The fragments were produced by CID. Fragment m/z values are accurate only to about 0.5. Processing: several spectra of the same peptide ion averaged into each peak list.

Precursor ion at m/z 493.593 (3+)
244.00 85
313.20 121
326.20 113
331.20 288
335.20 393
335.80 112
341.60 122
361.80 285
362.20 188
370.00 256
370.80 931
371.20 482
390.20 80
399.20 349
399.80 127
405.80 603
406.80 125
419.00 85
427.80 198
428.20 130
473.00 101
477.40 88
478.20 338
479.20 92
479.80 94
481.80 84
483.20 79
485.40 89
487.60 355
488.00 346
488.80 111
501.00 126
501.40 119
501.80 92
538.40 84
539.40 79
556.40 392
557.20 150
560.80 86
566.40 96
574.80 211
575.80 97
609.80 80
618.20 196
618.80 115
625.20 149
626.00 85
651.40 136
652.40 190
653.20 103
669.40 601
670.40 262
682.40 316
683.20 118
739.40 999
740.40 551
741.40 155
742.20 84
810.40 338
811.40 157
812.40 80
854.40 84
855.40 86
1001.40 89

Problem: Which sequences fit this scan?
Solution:
- QAIDQIAGGFFSPK, secure

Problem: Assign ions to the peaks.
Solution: y3 331.20; b7++ 371.20; b8-H2O++ 390.20; b8++ 399.20; y8++ 405.80; b9++ 427.80; b4 428.20; y4 478.20; y4 M+1 479.20; parent-H2O+++ 487.60; b10++ 501.40; b5 556.40; b11++ or y11-H2O++ 574.80; b12++ 618.80; y5 625.20; b6-H2O 651.40; b6 669.40; b6 M+1 670.40; y6 682.40; y7 739.40; y8 810.40; y8 M+1 811.40; b9 854.40

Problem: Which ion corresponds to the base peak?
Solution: The identity of the m/z 739.40 peak is y7: the last 7 residues (GGFFSPK), charge 1+.

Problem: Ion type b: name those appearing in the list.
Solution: b4, b5, b6, b7, b8, b9, b10 and b12.

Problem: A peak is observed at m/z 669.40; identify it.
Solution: Ion b6 is the peak at m/z 669.40: the first 6 residues (QAIDQI), charge 1+.